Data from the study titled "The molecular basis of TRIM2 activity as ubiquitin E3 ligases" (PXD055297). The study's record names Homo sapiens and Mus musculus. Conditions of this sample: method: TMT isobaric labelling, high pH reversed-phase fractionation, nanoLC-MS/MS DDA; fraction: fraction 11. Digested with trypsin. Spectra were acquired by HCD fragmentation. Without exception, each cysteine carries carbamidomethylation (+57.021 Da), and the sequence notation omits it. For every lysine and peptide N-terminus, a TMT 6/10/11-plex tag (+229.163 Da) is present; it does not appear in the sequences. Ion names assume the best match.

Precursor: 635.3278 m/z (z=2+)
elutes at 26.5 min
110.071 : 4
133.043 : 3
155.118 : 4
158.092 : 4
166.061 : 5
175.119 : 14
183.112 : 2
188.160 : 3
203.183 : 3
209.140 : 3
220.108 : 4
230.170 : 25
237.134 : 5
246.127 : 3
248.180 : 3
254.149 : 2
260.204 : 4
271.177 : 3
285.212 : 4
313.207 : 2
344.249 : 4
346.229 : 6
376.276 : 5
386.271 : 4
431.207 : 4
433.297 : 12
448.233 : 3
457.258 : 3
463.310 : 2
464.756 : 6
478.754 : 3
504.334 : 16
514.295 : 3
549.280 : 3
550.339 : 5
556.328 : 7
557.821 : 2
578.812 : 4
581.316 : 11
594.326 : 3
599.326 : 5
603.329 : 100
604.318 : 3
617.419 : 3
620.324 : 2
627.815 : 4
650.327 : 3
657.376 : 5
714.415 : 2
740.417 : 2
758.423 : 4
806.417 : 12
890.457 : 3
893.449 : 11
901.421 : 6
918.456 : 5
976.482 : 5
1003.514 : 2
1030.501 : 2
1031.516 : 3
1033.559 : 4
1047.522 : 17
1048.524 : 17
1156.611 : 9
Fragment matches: 175.12 = y(1), 448.23 = y(3), 549.28 = y(4), 650.33 = y(5), 806.42 = y(7), 893.45 = y(8), 620.32 = b(4), 158.09 = y(1)-NH3, 271.18 = y(2)-NH3, 431.21 = y(3)-NH3, 457.26 = b(3)-CH4SO, 556.33 = b(4)-CH4SO, 657.38 = b(5)-CH4SO, 758.42 = b(6)-CH4SO, 918.46 = b(7)-CH4SO, 603.33 = parent-CH4SO^2, 133.04 = Imm-C(cam), 230.17 = cleaved tag
Shortlist:
- M(+15.99)SGVTTCLR (confidence 90%)
Modified residues: oxidation on M1
Calculated monoisotopic mass: 1268.6420 Da
Cleavages seen: 6 of 8
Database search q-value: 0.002
Neutral mass: 1268.641 Da
Cleavage: one end was not made by the enzyme
Order taken from the database: G3-V4, C7-L8